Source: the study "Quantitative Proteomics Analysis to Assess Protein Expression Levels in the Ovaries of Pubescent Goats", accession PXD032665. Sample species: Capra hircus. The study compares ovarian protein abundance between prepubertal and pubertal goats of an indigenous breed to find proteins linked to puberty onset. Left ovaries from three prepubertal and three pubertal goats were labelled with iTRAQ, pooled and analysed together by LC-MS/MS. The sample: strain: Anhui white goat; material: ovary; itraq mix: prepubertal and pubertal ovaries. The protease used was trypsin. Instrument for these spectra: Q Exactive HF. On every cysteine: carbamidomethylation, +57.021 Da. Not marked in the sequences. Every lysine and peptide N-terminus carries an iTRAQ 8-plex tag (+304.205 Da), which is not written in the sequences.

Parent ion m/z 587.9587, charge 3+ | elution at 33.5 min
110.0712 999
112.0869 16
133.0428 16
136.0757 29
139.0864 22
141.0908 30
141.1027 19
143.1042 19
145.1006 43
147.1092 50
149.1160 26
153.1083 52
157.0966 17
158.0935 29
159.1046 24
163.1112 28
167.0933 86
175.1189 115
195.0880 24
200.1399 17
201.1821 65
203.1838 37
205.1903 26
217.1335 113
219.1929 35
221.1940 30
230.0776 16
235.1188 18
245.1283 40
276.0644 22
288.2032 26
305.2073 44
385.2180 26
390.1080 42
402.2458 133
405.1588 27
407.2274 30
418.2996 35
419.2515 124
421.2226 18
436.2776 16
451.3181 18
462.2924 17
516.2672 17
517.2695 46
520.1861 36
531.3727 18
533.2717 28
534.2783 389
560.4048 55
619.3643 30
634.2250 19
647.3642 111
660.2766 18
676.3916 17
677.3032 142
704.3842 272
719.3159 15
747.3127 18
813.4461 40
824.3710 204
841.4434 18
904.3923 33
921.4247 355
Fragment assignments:
m/z 175.1189: y1
m/z 288.2032: y2
m/z 402.2458: y3
m/z 517.2695: y4
m/z 677.3032: y5
m/z 824.3710: y6
m/z 921.4247: y7
m/z 419.2515: b1
m/z 534.2783: b2
m/z 647.3642: b3
m/z 704.3842: b4
m/z 841.4434: b5
m/z 421.2226: b5^2
m/z 158.0935: y1-NH3
m/z 385.2180: y3-NH3
m/z 660.2766: y5-NH3
m/z 904.3923: y7-NH3
m/z 516.2672: b2-H2O
m/z 619.3643: a3
m/z 676.3916: a4
m/z 813.4461: a5
m/z 167.0933: int. GH-CO
m/z 195.0880: int. GH
m/z 217.1335: int. PF-CO
m/z 230.0776: int. DN
m/z 235.1188: int. HP
m/z 245.1283: int. PF
m/z 276.0644: int. CD
m/z 390.1080: int. CDN
m/z 405.1588: int. PFC
m/z 520.1861: int. PFCD
m/z 634.2250: int. PFCDN
m/z 747.3127: int. PFCDNL
m/z 110.0712: imm. H
m/z 112.0869: imm. R-NH3
m/z 133.0428: imm. C(cam)
Peptide call: NDLGHPFCDNLR
Chance of being right: 99%
Modifications: only the fixed ones
Molecular formula: C68[13C]7H116N23[15N]O23S
Calculated mass: 1760.8571 Da
Intensity explained: 81%
Cleavages seen: 11 of 11
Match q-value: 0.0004
Protein's organism: Capra hircus
Observed mass: 1760.854 Da